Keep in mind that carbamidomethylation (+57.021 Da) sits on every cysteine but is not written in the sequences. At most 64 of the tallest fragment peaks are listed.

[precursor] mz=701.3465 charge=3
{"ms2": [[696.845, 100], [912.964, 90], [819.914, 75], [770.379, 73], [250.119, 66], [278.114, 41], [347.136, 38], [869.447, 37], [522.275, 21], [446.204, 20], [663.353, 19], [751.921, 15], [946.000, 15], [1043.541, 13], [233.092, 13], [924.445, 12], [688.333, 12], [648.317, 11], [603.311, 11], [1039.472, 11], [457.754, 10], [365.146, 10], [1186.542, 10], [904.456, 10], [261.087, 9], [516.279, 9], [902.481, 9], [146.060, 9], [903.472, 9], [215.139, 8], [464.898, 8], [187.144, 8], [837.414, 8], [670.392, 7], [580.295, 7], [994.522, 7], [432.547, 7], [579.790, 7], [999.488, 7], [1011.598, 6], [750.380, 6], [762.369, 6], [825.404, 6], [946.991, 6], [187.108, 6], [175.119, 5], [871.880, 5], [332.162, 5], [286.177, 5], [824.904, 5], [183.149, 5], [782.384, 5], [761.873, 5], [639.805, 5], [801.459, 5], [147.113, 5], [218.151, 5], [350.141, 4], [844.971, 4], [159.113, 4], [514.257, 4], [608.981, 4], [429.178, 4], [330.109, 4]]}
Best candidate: NYSVVFPHDEPLAGRNMR, probability 99%
Modified residues: none; Calculated mass: 2101.0163 Da; Mass error: +0.6 ppm; Intensity explained: 71%; Bonds covered: 10 of 17; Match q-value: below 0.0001; Source protein: Sarcosine dehydrogenase, mitochondrial (Sardh, Q99LB7); Protein positions: 468-485; Neutral mass: 2101.018 Da; Order not fixed by the main ion series: N1-Y2, P11-M17
Fragment matches:
m/z 696.85: y12++
m/z 912.96: y16++
m/z 819.91: y14++
m/z 770.38: y13++
m/z 250.12: a2
m/z 278.11: b2
m/z 347.14: b3-H2O
m/z 869.45: y15++
m/z 522.28: y9++
m/z 446.20: b4-H2O
m/z 1043.54: y9
m/z 688.33: y12-NH3++
m/z 648.32: y11++
m/z 457.75: y8++
m/z 365.15: b3
m/z 904.46: y16-NH3++
m/z 261.09: b2-NH3
m/z 580.30: y10++ 13C
m/z 579.79: y10++
m/z 762.37: y13-NH3++ 13C
m/z 187.11: int SV
m/z 175.12: y1
m/z 286.18: int SVV
m/z 761.87: y13-NH3++
m/z 639.81: y11-NH3++
m/z 159.11: int SV-CO
m/z 608.98: y16+++
Probable second peptide in the scan: LTFDSSFSPNTGK (2+, m/z 700.84): y1 147.11, b2 215.14, y5 516.28, y6 603.31, y7 750.38, y8 837.41, y9 924.45, y10 1039.47, y11 1186.54

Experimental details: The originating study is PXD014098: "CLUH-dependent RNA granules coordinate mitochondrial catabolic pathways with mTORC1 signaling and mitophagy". Organism(s): Mus musculus. The protease used was trypsin. Acquired on Q Exactive with HCD.